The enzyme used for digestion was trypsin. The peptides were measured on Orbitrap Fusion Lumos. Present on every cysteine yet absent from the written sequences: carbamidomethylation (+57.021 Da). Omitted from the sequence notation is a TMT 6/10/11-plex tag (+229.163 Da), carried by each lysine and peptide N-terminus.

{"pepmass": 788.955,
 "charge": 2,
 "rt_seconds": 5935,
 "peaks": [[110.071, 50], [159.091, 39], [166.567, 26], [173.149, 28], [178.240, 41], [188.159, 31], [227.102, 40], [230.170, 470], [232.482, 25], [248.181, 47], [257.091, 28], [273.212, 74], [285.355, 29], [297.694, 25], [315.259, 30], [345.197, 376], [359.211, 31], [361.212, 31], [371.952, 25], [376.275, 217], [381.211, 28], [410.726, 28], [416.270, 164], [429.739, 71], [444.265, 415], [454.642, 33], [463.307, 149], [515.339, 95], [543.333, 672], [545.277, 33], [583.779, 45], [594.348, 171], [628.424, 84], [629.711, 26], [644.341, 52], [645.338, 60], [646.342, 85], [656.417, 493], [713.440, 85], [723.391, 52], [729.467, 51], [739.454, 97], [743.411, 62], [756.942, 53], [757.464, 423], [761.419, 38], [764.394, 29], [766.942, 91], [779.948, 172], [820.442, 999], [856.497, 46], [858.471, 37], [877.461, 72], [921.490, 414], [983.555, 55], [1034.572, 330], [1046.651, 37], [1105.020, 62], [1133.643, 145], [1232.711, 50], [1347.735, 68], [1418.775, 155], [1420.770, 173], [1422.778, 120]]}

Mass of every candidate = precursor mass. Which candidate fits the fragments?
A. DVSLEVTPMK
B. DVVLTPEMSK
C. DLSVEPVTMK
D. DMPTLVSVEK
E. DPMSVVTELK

B, that is, DVVLTPEMSK. Counting the matched b and y ions gives 5 for A, 16 for B, 3 for C, 3 for D and 4 for E.

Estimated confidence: secure, 99%
Ions assigned: {"376.275": "y1", "463.307": "y2", "594.348": "y3", "723.391": "y4", "820.442": "y5", "410.726": "y5 2+", "921.490": "y6", "1034.572": "y7", "1133.643": "y8", "1232.711": "y9", "345.197": "b1", "444.265": "b2", "543.333": "b3", "656.417": "b4", "757.464": "b5", "983.555": "b7", "739.454": "b5-H2O", "416.270": "a2", "515.339": "a3", "628.424": "a4", "729.467": "a5", "779.948": "parent-H2O 2+", "227.102": "int PE", "230.170": "intact tag"}